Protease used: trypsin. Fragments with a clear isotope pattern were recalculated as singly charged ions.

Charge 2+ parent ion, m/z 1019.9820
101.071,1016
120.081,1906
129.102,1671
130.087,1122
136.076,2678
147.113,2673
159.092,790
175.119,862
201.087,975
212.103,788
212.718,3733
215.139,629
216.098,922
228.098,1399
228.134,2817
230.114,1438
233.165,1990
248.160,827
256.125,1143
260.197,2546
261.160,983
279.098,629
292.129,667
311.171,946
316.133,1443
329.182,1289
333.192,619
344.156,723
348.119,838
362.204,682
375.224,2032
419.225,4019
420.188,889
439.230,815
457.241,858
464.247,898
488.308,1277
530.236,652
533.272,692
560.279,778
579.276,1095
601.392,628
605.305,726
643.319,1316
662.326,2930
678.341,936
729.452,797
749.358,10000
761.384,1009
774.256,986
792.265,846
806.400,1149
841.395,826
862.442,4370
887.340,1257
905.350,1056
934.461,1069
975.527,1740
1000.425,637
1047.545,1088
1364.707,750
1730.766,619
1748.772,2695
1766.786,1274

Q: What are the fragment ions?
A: 147.113 is y1 +K, 248.160 is y2 +T, 362.204 is y3 +N, 419.225 is y4 +G, 605.305 is y5 +W, 662.326 is y6 +G, 749.358 is y7 +S, 862.442 is y8 +I, 975.527 is y9 +L, 129.102 is y1-H2O, 130.087 is y1-NH3, 212.103 is int. AGT-H2O, 230.114 is int. AGT, 159.092 is Imm-W

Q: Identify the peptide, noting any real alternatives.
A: RSC(+57.02)AAAGTEC(+57.02)LISGWGNTK [strong, 90%]

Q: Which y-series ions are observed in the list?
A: y1, y2, y3, y4, y5, y6, y7, y8 and y9.